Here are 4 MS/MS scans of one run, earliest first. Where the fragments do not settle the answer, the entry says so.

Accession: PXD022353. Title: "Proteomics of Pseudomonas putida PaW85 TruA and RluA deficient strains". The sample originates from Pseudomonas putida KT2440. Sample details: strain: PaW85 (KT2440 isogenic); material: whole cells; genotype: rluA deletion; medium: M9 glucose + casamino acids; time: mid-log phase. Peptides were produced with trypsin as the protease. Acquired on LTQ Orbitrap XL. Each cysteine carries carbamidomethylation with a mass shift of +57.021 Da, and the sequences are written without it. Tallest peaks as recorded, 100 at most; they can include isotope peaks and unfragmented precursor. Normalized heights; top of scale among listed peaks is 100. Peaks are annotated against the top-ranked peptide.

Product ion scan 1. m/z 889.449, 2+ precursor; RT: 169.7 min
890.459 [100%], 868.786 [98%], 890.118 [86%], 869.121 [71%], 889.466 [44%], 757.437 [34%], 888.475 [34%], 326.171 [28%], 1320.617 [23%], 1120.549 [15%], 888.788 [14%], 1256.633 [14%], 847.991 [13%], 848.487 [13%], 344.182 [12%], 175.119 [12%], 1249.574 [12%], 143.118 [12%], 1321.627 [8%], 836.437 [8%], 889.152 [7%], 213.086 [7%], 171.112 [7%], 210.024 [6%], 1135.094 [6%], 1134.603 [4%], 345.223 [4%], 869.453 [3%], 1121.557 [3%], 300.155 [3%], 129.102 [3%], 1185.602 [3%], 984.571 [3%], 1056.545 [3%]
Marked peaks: 175.119 (y1); 345.223 (y3); 757.437 (y7); 1120.549 (y10); 1249.574 (y11); 1320.617 (y12); 344.182 (b3); 1056.545 (y10-CH4SO); 1256.633 (y12-CH4SO); 213.086 (b2-H2O); 326.171 (b3-H2O); 1121.557 (y10 M+1); 1321.627 (y12 M+1)
Candidates:
1. ETIIAESEM[Oxidation]PALMGLR selected as M+1: 0.90
Elemental formula: C75H129N19O26S2; Intensity explained: 24%; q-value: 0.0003; Precursor neutral mass: 1776.883 Da (M+1 peak); Order not shown by the fragments: E1-I3, S7-M9, P10-M13, G14-L15

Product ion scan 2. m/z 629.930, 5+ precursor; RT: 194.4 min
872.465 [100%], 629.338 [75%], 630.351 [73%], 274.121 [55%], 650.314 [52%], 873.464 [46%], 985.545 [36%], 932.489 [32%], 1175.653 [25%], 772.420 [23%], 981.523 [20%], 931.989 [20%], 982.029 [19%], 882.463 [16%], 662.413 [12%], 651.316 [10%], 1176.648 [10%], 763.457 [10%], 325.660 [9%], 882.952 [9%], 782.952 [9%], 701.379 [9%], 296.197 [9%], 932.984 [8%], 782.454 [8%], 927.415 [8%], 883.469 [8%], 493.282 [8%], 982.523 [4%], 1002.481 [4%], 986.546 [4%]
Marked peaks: 650.314 (y6); 325.660 (y6²⁺); 927.415 (y9); 882.463 (b16²⁺); 931.989 (b17²⁺); 981.523 (b18²⁺); 651.316 (y6 M+1); 932.489 (b17²⁺ M+1); 932.984 (b17²⁺ M+2); 982.029 (b18²⁺ M+1); 982.523 (b18²⁺ M+2)
Candidates:
1. ALDKVEAQWDPRPSLGVVLAAGGYPGDYAK selected as M+2: 0.60
2. another sequence or form: 0.40
Precursor neutral mass: 3144.614 Da (M+2 peak)

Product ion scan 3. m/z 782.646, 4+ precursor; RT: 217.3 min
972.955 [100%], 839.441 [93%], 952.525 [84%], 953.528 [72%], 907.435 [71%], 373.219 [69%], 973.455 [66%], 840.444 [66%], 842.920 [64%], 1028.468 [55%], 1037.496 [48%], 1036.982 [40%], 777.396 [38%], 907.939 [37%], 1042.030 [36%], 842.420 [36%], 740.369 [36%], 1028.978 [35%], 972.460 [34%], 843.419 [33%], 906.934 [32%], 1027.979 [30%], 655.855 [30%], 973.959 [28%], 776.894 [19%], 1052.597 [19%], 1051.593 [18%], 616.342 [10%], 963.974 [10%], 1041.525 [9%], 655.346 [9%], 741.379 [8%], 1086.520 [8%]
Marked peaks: 373.219 (y3); 616.342 (y5); 655.346 (y11²⁺); 776.894 (y13²⁺); 842.420 (y14²⁺); 740.369 (b6); 839.441 (b7); 952.525 (b8); 1051.593 (b9); 1028.468 (y17-H2O²⁺); 741.379 (b6 M+1); 777.396 (y13²⁺ M+1); 840.444 (b7 M+1); 842.920 (y14²⁺ M+1); 843.419 (y14²⁺ M+2); 953.528 (b8 M+1); 1028.978 (y17-H2O²⁺ M+1); 1052.597 (b9 M+1)
Candidates:
1. KFFPGYVLVQM[Oxidation]DMNEGTWHLVKDTPR selected as M+3: 0.75
2. KFFPGYVLVQMDM[Oxidation]NEGTWHLVKDTPR selected as M+3: 0.15
Too few site-determining ions to place the modification firmly.
Precursor neutral mass: 3126.555 Da (M+3 peak)

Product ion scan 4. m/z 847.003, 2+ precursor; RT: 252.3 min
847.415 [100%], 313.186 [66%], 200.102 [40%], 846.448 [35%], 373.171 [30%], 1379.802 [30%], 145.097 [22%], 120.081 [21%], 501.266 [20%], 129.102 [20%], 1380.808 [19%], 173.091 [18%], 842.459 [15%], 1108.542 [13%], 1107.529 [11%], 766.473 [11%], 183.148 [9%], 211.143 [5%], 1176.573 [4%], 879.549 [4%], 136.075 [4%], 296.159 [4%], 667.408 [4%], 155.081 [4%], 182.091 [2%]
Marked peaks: 373.171 (y4); 501.266 (y5); 842.459 (y8); 1379.802 (y13); 200.102 (b2); 313.186 (b3); 182.091 (b2-H2O); 296.159 (b3-NH3); 183.148 (int. LP-CO); 211.143 (int. LP); 1380.808 (y13 M+1)
Candidates:
1. QALPITLLEVLKPADA selected as M+1: 0.90
Elemental formula: C78H134N18O23; Intensity explained: 47%; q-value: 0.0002; Precursor neutral mass: 1691.991 Da (M+1 peak); Order not shown by the fragments: Q1-A2, P4-L8, E9-L11, P13-A16